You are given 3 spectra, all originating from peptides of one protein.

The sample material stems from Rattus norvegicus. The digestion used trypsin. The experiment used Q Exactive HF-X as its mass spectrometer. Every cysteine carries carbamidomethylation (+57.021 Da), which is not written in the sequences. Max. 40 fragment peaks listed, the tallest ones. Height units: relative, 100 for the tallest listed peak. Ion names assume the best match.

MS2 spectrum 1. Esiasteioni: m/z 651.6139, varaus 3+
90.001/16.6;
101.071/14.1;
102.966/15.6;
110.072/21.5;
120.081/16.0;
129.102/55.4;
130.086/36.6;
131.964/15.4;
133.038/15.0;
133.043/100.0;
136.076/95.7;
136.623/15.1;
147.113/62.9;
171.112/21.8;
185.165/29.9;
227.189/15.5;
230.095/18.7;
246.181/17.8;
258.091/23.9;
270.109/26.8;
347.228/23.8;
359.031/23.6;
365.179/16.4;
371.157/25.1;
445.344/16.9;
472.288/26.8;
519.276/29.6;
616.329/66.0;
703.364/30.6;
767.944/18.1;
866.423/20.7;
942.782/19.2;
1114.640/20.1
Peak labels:
| m/z | ion |
|---|---|
| 147.113 | y1 +K |
| 246.181 | y2 +V |
| 347.228 | y3 +T |
| 519.276 | y5 +GD |
| 616.329 | y6 +P |
| 703.364 | y7 +S |
| 866.423 | y8 +Y |
| 258.091 | b2 +CP |
| 129.102 | y1-H2O |
| 130.086 | y1-NH3 |
| 133.043 | a1 |
| 230.095 | a2 |
| 270.109 | internal-PGD |
| 371.157 | internal-PGDT |
| 101.071 | imm Q |
| 110.072 | imm H |
| 120.081 | imm F |
| 136.076 | imm Y |
Peptide candidates: {"CPCFHQGEAYSPGDTVK": "confident, 99%"}

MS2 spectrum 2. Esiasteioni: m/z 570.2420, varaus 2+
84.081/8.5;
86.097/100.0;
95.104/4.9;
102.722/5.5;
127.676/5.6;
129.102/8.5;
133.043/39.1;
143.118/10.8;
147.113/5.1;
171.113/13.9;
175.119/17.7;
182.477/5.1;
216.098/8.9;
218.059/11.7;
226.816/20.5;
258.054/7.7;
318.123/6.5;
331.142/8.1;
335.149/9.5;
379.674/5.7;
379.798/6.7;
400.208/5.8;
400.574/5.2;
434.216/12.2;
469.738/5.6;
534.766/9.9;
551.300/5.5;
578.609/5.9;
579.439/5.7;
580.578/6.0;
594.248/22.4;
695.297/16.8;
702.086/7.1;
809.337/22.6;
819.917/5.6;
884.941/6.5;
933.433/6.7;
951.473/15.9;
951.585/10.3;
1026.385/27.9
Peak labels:
| m/z | ion |
|---|---|
| 175.119 | y1 +R |
| 335.149 | y2 +C |
| 434.216 | y3 +V |
| 594.248 | y4 +C |
| 695.297 | y5 +T |
| 809.337 | y6 +N |
| 1026.385 | y8 +GC |
| 171.113 | b2 +IG |
| 331.142 | b3 +C |
| 318.123 | y2-NH3 |
| 143.118 | a2 |
| 216.098 | internal-NT |
| 218.059 | internal-GC |
| 86.097 | imm L/I |
| 133.043 | imm C(cam) |
Peptide candidates: {"IGCNTCVCR": "confident, 99%"}

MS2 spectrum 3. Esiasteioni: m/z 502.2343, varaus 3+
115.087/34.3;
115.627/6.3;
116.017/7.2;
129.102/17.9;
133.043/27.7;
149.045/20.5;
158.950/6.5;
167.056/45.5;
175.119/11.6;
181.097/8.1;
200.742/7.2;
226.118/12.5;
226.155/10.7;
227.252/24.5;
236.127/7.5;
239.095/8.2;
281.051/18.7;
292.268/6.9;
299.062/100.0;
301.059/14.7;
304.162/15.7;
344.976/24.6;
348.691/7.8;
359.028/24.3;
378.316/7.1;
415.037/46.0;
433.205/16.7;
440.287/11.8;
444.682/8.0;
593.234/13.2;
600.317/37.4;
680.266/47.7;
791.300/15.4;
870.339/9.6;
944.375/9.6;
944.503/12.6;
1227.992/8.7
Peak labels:
| m/z | ion |
|---|---|
| 175.119 | y1 +R |
| 304.162 | y2 +E |
| 433.205 | y3 +E |
| 593.234 | y4 +C |
| 680.266 | y5 +S |
| 226.155 | b2 +KP |
| 440.287 | b4 +TL |
| 600.317 | b5 +C |
| 791.300 | y6-NH3 |
| 444.682 | y7-NH3 2+ |
| 133.043 | imm C(cam) |
Peptide candidates: {"KPTLCPQSCEER": "confident, 99%"}

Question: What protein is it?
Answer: von Willebrand factor (Vwf, F1M957).